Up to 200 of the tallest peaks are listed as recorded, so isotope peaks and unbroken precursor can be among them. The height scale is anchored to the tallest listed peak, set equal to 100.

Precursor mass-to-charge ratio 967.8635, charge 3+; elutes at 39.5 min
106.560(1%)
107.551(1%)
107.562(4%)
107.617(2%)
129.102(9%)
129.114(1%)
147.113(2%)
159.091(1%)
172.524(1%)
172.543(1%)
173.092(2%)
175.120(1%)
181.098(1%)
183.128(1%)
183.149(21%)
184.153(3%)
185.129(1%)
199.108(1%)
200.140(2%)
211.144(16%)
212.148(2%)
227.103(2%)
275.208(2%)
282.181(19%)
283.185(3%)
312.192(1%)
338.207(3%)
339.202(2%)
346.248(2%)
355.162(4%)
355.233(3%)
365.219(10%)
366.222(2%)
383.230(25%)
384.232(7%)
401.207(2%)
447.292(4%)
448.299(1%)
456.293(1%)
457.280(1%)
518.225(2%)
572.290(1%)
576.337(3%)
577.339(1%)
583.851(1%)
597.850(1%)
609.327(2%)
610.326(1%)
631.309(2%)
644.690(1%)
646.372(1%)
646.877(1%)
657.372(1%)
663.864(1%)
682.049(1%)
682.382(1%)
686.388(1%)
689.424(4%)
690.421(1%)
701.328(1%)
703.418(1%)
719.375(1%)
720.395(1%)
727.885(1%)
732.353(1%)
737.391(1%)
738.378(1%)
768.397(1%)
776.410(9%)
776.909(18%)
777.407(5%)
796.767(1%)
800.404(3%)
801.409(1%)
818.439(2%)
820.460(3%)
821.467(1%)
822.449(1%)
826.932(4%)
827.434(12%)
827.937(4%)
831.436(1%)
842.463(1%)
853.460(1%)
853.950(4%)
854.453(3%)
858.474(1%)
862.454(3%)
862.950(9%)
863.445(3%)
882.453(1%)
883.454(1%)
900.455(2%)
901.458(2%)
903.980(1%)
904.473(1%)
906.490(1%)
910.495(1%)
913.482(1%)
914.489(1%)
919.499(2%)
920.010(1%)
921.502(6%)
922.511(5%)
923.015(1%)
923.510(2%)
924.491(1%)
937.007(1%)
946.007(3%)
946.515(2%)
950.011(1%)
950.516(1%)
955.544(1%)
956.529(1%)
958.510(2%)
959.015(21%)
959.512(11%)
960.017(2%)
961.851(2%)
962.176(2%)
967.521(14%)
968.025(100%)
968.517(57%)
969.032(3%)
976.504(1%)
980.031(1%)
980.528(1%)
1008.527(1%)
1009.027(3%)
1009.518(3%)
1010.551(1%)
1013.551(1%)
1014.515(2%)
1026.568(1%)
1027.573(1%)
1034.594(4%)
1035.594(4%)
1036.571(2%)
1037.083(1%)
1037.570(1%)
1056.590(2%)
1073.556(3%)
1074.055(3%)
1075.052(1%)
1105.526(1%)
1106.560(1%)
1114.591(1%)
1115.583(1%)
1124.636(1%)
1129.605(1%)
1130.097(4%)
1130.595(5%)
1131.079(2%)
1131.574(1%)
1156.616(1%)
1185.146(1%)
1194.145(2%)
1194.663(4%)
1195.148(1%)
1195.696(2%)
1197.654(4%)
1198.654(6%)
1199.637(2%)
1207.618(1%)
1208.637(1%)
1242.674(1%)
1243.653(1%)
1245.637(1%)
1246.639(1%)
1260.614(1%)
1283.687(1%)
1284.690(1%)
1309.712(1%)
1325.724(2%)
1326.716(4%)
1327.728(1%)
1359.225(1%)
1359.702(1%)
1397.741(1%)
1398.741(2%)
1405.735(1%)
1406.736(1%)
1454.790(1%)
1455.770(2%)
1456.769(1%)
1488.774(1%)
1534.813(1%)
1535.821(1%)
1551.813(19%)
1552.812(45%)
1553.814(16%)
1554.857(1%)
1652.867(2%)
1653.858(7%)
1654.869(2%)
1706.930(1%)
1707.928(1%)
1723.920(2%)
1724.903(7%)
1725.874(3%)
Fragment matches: no ion series assigned
Hits: none found
Observed mass: 2900.569 Da

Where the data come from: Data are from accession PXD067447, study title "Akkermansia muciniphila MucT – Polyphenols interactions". Source organism: Akkermansia muciniphila ATCC BAA-835. Sample conditions: strain: MucT (ATCC BAA-835); material: cells; medium: basal medium; treatment: vehicle control; time: 21 h. Proteolysis: trypsin. Instrument = Orbitrap Exploris 480; fragmentation = HCD.